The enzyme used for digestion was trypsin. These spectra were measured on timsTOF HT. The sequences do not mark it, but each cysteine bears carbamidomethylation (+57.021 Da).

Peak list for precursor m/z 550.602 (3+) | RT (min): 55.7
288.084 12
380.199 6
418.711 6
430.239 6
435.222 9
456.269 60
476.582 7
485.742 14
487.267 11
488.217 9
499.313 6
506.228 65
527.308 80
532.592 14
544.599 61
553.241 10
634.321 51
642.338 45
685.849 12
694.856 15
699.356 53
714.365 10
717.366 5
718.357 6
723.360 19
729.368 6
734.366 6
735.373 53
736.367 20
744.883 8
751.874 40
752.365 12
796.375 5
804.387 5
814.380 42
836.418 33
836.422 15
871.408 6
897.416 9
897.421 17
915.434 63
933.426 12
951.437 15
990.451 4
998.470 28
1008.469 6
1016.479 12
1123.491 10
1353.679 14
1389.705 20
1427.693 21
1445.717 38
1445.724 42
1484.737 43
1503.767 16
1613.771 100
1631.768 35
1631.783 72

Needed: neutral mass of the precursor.
Using (m/z − 1.00728) × 3, the mass is 1648.784 Da.

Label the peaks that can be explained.
288.084 -> int(N[+0.9840]GD); 418.711 -> y8^2; 456.269 -> b3; 488.217 -> y5-H2O; 499.313 -> a4; 506.228 -> y5; 527.308 -> b4; 544.599 -> parent-H2O^3; 553.241 -> y11-H2O^2; 634.321 -> y6; 642.338 -> b5; 685.849 -> b12-H2O^2; 694.856 -> b12^2; 699.356 -> b6; 714.365 -> b13-H2O^2; 717.366 -> y7-H2O; 723.360 -> b13^2; 735.373 -> y7; 751.874 -> b14^2; 796.375 -> b7-H2O; 814.380 -> b7; 836.418 -> y8; 897.421 -> b8-H2O; 915.434 -> b8; 933.426 -> y9-H2O; 951.437 -> y9; 990.451 -> y10-H2O; 998.470 -> b9-H2O; 1008.469 -> y10; 1016.479 -> b9; 1123.491 -> y11; 1427.693 -> b13-H2O; 1445.717 -> b13; 1484.737 -> b14-H2O

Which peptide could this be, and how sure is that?
RWLAN[+0.9840]GDTTKPFGGE
Assignment confidence: secure

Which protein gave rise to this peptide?
Uncharacterized protein (A0A6M4B9T0, Pseudomonas phage), residues 751 to 765.

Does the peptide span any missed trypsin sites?
1, namely after R1.